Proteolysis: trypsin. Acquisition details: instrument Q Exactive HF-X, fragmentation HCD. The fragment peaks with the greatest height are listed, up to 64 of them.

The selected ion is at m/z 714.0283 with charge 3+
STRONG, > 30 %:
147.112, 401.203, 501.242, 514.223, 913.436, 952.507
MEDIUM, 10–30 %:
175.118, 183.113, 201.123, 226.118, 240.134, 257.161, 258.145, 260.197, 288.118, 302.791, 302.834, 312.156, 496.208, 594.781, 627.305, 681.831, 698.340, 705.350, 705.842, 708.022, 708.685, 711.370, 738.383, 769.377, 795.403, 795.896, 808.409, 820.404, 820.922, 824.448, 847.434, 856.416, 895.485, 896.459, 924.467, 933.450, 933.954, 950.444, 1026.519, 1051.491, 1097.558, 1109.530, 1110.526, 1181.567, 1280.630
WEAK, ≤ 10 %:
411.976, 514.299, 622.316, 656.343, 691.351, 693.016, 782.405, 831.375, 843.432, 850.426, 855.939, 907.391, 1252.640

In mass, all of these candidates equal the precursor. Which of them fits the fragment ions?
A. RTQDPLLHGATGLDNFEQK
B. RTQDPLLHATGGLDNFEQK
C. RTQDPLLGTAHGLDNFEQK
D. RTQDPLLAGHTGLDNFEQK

Best fit: D
Matched b and y fragment ions: 9 for A, 8 for B, 8 for C and 12 for D.

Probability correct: 0.99
Ion assignments: y1 at 147.112, y2-NH3 at 258.145, b4 at 501.242, y10^2 at 594.781, p-H2O^3 at 708.022, b6 at 711.370, b14^2 at 738.383, b15^2 at 795.403, y15^2 at 820.404, b7 at 824.448, b8 at 895.485, b17-H2O^2 at 924.467, b17^2 at 933.450, b17^2 13C at 933.954, y8 at 950.444, b9 at 952.507, y9 at 1051.491